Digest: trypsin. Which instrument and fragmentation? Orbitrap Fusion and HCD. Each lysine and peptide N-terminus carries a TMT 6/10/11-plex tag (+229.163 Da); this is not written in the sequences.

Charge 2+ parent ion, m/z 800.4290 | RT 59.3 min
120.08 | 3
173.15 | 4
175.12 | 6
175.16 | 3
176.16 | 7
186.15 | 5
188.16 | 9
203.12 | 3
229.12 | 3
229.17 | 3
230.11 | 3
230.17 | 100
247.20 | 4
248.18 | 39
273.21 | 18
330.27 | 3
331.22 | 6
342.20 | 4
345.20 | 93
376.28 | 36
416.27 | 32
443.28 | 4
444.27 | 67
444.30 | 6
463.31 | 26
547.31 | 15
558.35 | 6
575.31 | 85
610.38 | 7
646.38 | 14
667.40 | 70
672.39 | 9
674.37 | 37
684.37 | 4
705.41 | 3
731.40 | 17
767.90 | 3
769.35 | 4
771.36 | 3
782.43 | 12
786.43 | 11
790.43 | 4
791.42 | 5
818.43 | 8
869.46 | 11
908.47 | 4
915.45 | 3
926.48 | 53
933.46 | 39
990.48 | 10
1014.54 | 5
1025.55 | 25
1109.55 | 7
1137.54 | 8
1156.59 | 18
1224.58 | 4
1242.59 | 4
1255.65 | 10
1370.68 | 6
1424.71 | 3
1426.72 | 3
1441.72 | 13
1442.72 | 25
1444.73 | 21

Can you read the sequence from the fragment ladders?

For precursor m/z 800.4290 and charge 2+: neutral mass 1598.843 Da.

Reading the y ions from the C-terminus, with water plus a proton (19.018) as the start:
y1 376.28: +357.26 = K(+229.16)
y2 463.31: +87.03 = S
y3 610.38: +147.07 = F
y4 667.40: +57.02 = G
y5 782.43: +115.03 = D
y6 869.46: +87.03 = S
y7 926.48: +57.02 = G
y8 1025.55: +99.07 = V
y9 1156.59: +131.04 = M
y10 1255.65: +99.06 = V
Last y ion to MH+: 344.20 = D with the terminal +229.16

In the b series, reading runs from the N-terminus and begins at a proton (1.007):
b1 345.20: +344.19 = D with the terminal +229.16
b2 444.27: +99.07 = V
b3 575.31: +131.04 = M
b4 674.37: +99.06 = V
b5 731.40: +57.03 = G
b6 818.43: +87.03 = S
b7 933.46: +115.03 = D
b8 990.48: +57.02 = G
b9 1137.54: +147.06 = F
b10 1224.58: +87.04 = S
From the last b ion to the whole peptide (MH+, less water): 357.26 = K(+229.16)

We match the spectrum to DVMVGSDGFSK, calculated mass 1598.838 Da.

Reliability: confident
Peak annotations:
- 376.28: y1
- 463.31: y2
- 610.38: y3
- 667.40: y4
- 782.43: y5
- 869.46: y6
- 926.48: y7
- 1025.55: y8
- 1156.59: y9
- 1255.65: y10
- 345.20: b1
- 444.27: b2
- 575.31: b3
- 674.37: b4
- 731.40: b5
- 818.43: b6
- 933.46: b7
- 990.48: b8
- 1137.54: b9
- 1224.58: b10
- 908.47: y7-H2O
- 915.45: b7-H2O
- 416.27: a2
- 547.31: a3
- 646.38: a4
- 790.43: a6
- 1109.55: a9
- 791.42: prec-H2O++
- 120.08: imm(F)
- 230.17: tag ion